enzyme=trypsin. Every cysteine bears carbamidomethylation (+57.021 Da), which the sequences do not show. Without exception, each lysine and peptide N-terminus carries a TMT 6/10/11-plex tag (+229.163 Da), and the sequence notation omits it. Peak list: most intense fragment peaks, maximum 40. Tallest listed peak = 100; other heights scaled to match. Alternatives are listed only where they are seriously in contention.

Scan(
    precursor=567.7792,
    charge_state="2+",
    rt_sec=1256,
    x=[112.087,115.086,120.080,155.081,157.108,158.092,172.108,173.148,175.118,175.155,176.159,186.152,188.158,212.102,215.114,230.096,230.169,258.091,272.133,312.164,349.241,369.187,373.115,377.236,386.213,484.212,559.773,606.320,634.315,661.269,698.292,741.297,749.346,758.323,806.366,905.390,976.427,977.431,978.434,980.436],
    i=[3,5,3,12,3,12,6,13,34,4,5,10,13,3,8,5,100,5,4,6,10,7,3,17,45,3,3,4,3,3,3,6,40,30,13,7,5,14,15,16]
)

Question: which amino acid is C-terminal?
Arginine, i.e. R.

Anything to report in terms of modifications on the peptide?
No, there is none to report.

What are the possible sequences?
FPCDGPGR
How sure: 99%

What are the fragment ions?
112.087 → R-NH3 immonium
120.080 → F immonium
155.081 → int(GP)
157.108 → y1-H2O
158.092 → y1-NH3
175.118 → y1
212.102 → int(GPG)
215.114 → y2-NH3
230.096 → int(PC-CO)
230.169 → tag ion
258.091 → int(PC)
312.164 → y3-NH3
349.241 → a1
369.187 → y4-NH3
373.115 → int(PCD)
377.236 → b1
386.213 → y4
484.212 → y5-NH3
606.320 → a3
634.315 → b3
661.269 → y6
741.297 → y7-NH3
749.346 → b4
758.323 → y7
806.366 → b5